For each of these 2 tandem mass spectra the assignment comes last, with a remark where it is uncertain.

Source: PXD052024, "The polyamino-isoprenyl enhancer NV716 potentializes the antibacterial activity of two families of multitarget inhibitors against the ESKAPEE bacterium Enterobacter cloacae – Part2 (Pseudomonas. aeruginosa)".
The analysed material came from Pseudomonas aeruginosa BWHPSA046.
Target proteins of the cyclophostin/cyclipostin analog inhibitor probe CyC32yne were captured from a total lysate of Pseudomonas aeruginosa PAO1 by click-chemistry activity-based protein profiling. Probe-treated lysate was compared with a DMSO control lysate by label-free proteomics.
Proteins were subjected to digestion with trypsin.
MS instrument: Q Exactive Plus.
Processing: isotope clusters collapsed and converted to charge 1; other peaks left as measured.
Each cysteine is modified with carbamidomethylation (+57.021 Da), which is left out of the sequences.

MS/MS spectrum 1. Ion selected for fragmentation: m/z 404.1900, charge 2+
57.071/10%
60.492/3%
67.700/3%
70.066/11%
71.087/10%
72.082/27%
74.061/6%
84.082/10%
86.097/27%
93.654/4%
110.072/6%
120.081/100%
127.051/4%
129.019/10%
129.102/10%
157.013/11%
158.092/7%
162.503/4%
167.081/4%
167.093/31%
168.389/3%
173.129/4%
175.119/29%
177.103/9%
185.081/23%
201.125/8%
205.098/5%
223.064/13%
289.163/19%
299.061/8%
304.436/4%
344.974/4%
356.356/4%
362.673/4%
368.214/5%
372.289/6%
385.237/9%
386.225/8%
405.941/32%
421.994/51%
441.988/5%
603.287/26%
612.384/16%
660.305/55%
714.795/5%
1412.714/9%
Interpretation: unknown

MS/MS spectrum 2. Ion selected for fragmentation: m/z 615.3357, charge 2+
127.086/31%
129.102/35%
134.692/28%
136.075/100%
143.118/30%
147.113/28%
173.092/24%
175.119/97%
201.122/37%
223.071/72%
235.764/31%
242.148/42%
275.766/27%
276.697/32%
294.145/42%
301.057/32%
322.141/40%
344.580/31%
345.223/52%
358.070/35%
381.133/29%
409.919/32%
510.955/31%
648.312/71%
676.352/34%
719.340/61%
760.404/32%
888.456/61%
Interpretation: no peptide assigned